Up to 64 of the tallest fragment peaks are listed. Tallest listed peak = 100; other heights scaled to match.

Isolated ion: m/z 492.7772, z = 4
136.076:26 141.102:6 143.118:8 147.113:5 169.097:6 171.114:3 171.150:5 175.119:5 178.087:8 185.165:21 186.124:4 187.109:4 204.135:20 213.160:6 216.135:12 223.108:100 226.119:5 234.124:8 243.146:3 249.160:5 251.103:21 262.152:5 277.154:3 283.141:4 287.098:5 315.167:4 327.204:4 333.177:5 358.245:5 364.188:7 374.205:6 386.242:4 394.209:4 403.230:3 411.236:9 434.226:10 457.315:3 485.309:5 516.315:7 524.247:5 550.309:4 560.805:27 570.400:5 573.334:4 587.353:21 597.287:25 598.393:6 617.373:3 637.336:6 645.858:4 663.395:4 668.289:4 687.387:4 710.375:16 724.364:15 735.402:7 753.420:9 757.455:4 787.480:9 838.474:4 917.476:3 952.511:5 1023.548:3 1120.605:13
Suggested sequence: SYLVSKGIPANKIYTEGK
Confidence: secure, 99%
Mods: none
Theoretical neutral mass: 1967.0728 Da
Share of listed intensity explained: 72%
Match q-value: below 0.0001
Fragment matches: Imm-Y 136.076, PA-CO internal 141.102, GI-CO internal 143.118, y1 147.113, PA internal 169.097, GI internal 171.114, LV-CO internal 185.165, y2-H2O 186.124, y2-NH3 187.109, y2 204.135, LV internal 213.160, SK internal 216.135, a2 223.108, NK internal 243.146, YL-CO internal 249.160, b2 251.103, YL internal 277.154, PAN internal 283.141, y3-H2O 315.167, y3 333.177, b3 364.188, y10^3+ 374.205, SKGI internal 386.242, PANK internal 411.236, y4 434.226, y10^2+ 560.805, y16^3+ 573.334, y5 597.287, y12^2+ 645.858, PANKIY internal 687.387, y6 710.375, b7 735.402, y14^2+ 753.420, y7 838.474, y8 952.511, y9 1023.548, y10 1120.605

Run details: In terms of species, the sample is from Burkholderia sp. H5.7(2011). Conditions of this sample: strain: SRS-46; genome: SAMN08567954; material: cells; treatment: uranyl nitrate; dose: 1000 µM uranium; time: 1 day; medium: 4 M medium with 0.04% yeast extract. The sample was digested using trypsin. The measurements were made on Q Exactive.